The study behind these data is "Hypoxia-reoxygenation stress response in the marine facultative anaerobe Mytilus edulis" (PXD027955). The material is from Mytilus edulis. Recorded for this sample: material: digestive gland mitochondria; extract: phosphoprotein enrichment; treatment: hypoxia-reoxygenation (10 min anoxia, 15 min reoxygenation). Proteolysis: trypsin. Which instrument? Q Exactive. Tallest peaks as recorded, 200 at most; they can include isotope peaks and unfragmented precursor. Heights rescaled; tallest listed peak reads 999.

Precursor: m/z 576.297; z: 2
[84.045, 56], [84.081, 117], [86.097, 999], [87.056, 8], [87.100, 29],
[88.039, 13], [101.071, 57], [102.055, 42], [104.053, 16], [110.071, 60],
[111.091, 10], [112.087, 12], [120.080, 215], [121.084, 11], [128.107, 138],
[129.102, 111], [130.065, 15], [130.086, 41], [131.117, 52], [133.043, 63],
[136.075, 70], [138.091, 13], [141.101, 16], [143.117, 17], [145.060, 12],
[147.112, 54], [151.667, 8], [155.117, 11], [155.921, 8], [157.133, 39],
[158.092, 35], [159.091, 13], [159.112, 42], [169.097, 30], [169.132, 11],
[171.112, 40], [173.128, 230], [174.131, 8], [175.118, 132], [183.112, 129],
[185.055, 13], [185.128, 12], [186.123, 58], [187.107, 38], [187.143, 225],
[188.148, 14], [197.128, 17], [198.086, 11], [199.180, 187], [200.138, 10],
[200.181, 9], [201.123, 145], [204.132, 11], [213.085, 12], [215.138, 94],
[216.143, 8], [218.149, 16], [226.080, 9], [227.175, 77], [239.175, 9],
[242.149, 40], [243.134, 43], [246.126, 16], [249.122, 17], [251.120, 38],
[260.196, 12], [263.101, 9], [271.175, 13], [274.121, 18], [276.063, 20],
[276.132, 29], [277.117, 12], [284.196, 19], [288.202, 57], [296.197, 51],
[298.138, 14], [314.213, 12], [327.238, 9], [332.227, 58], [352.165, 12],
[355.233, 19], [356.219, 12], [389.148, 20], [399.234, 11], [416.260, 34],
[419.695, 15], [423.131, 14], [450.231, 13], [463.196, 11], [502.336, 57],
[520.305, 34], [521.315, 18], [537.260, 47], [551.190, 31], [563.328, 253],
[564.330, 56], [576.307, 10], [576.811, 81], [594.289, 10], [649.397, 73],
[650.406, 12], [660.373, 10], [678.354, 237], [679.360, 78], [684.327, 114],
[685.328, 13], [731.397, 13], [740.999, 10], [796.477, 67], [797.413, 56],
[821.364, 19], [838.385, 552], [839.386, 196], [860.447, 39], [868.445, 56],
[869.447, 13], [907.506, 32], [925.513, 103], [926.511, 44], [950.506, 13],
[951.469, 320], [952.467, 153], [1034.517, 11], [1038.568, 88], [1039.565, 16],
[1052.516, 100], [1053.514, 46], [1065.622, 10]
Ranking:
1. VTLC(cam)DFQIR (very high, 99%)
Elemental formula: C50H82N14O15S
Share of listed intensity explained: 63%
Cleavages seen: 8 of 8
Taxon: Mytilus edulis
Measured neutral mass: 1150.579 Da
Order taken from the database: none
Fragment ions: 175.118 y1; 288.202 y2; 416.260 y3; 563.328 y4; 678.354 y5; 838.385 y6; 419.695 y6^2; 951.469 y7; 1052.516 y8; 201.123 b2; 158.092 y1-NH3; 271.175 y2-NH3; 399.234 y3-NH3; 821.364 y6-NH3; 183.112 b2-H2O; 296.197 b3-H2O; 173.128 a2; 187.143 internal TL-CO; 197.128 internal TL-H2O; 215.138 internal TL; 242.149 internal QI; 246.126 internal LC(cam)-CO; 263.101 internal DF; 274.121 internal LC(cam); 276.063 internal C(cam)D; 276.132 internal FQ; 389.148 internal LC(cam)D; 423.131 internal C(cam)DF; 551.190 internal C(cam)DFQ; 84.045 immonium Q-NH3; 86.097 immonium L/I; 88.039 immonium D; 101.071 immonium Q; 112.087 immonium R-NH3; 120.080 immonium F; 133.043 immonium C(cam); 87.100 immonium L/I iso1; 121.084 immonium F iso1; 174.131 a2 iso1; 188.148 internal TL-CO iso1; 216.143 internal TL iso1; 564.330 y4 iso1; 679.360 y5 iso1; 839.386 y6 iso1; 952.467 y7 iso1; 1053.514 y8 iso1